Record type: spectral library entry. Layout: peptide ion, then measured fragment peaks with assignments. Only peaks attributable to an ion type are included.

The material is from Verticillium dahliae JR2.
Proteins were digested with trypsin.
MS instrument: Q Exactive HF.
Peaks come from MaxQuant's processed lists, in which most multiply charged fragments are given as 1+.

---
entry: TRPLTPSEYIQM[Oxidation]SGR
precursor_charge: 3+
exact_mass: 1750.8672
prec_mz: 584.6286
MZ: [136.0759,175.1187,185.0918,187.1437,197.1271,199.0708,199.1064,211.1425,215.1386,217.0824,232.1399,241.1288,258.1548,319.1722,402.2087,466.2039,468.2921,530.2676,551.3275,569.3401,594.2662,643.3502,707.3513,753.4252,806.4106,854.4697,870.4153,882.4681,1045.5371]
rel: [83.54,8.04,4.78,49.66,5.64,4.88,4.94,5.66,14.07,4.85,5.44,8.62,7.16,23.80,14.05,22.97,6.41,46.07,21.46,58.30,83.25,31.74,34.01,6.45,20.51,8.34,8.14,100.00,26.66]
label: ["immonium Y","y1","internal PS","internal LT-CO","internal LT-H2O","internal SE-H2O","internal TP","internal PL","internal LT","internal SE","y2","b2-NH3","b2","y3","y4-CH4SO","y4","b4","y5-CH4SO","b5-H2O","b5","y5","y6-CH4SO","y6","b7","y7-CH4SO","a8","y7","b8","b9"]
Probability correct: 0.99

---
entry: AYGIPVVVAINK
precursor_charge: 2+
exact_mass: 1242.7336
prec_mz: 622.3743
MZ: [86.0971,129.1026,136.0759,147.1130,157.1346,169.1335,185.1288,197.1286,199.1451,207.1131,221.0923,228.1337,235.1078,244.1301,261.1569,270.1803,292.1293,296.1971,374.2406,377.2182,395.2664,405.2137,445.2762,466.3027,544.3456,579.3873,643.4139,742.4819,822.5023,839.5364,1009.6401]
rel: [24.84,6.76,26.07,3.08,1.36,9.03,1.19,14.79,1.09,42.58,1.08,1.01,44.09,1.82,8.42,1.57,100.00,19.78,6.12,32.28,12.65,4.20,12.06,37.21,9.00,10.45,12.55,1.83,1.30,95.95,6.39]
label: ["immonium L/I","y1-H2O","immonium Y","y1","internal AI-CO","internal PV-CO","internal AI","internal PV","internal VV","a2","internal YG","internal IN","b2","y2-NH3","y2","internal VVA","b3","internal PVV","y3","a4","internal PVVV","b4","y4","internal PVVVA","y5","internal PVVVAI","y6","y7","y8-NH3","y8","y10"]
Probability correct: 0.99